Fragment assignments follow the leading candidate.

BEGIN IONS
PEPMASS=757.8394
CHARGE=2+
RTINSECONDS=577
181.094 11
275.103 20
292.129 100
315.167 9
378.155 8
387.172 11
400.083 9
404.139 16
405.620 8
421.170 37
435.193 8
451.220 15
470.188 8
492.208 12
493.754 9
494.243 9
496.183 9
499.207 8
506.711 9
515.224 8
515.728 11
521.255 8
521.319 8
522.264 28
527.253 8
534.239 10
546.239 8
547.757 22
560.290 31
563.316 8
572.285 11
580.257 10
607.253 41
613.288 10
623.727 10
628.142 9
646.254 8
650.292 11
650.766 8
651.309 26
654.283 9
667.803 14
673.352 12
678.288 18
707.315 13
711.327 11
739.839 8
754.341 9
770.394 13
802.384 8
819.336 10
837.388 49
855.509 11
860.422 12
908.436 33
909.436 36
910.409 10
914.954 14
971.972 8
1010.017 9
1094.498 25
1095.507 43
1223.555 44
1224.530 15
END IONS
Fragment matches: 522.264 [y4+], 651.309 [y5+ +E], 837.388 [y6+ +W], 908.436 [y7+ +A], 1094.498 [y8+ +W], 547.757 [y8++], 1223.555 [y9+ +E], 292.129 [b2+ +YQ], 421.170 [b3+ +E], 607.253 [b4+ +W], 678.288 [b5+ +A], 667.803 [y10-NH3++], 275.103 [b2-NH3+], 404.139 [b3-NH3+], 650.292 [a5+], 515.224 [internal-QEWA], 909.436 [y7+ M+1]
Peptide matches:
1) YQEWAWEAFER | 99%
Modifications: none
Monoisotopic mass: 1513.6626 Da
Precursor mass error: +1.1 ppm
Intensity explained: 50%
Bond coverage: 6 of 10
Protein match: alpha-1,2-Mannosidase (CHGG_09125, Q2GSC9)
Protein positions: 463-473
Species: Chaetomium globosum

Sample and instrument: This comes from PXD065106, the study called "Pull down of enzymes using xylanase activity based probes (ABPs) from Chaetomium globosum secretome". Origin (species): Chaetomium globosum. Recorded for this sample: material: secretome; medium: Mandels medium with 10 g/L arabinoxylan; extract: streptavidin bead pull-down, tryptic digest. Digest: trypsin. The instrument was timsTOF HT.